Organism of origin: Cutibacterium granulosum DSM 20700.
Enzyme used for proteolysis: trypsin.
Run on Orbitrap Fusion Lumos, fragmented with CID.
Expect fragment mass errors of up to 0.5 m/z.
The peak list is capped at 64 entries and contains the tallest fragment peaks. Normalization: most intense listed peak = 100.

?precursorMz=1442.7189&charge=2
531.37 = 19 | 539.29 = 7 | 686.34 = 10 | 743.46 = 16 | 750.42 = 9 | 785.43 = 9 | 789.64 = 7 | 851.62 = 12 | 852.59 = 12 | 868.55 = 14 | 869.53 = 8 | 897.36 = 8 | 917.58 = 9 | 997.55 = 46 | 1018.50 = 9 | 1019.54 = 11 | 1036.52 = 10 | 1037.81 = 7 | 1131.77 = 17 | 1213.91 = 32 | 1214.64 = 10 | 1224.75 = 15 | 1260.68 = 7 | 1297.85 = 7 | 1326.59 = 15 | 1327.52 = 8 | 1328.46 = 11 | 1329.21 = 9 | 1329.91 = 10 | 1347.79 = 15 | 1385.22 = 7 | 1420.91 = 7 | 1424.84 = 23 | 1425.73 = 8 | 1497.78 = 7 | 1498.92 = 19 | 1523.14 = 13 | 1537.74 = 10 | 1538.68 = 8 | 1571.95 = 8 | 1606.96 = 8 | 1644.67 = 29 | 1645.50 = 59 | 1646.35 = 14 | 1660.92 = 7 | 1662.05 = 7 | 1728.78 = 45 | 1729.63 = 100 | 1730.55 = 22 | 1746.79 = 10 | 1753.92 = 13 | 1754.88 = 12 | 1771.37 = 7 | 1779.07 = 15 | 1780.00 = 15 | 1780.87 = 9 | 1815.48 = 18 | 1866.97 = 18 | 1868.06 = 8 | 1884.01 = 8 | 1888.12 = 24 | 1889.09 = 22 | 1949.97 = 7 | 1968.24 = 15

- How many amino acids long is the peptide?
  The peptide is 27 residues long.

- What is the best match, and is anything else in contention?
  LDDDARVPDNLAELSELTSSPDASIIK
Probability correct: 90%

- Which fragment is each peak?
    531.37 y5
  686.34 b6
  743.46 y7
  785.43 b7
  917.58 y9
  997.55 b9
  1018.50 y10
  1131.77 y11
  1213.91 y23^2+
  1224.75 b11
  1260.68 y12
  1347.79 y13
  1424.84 b13
  1425.73 b13 M+1
  1537.74 b14
  1538.68 b14 M+1
  1571.95 y15-H2O
  1606.96 b15-H2O
  1660.92 y16
  1662.05 y16 M+1
  1753.92 b16
  1754.88 b16 M+1
  1866.97 b17
  1868.06 b17 M+1
  1888.12 y18
  1889.09 y18 M+1
  1949.97 b18-H2O
  1968.24 b18

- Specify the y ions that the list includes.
  y5, y7, y9, y10, y11, y12, y13, y16, y18 and y23.

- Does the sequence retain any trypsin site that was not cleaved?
  1 altogether: after R6.

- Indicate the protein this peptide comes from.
  Isocitrate dehydrogenase [NADP] (H641_08677, U1EUH2), residues 54 to 80.

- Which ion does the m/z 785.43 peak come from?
  Ion b7 is the peak at m/z 785.43: the first 7 residues (LDDDARV), charge 1+.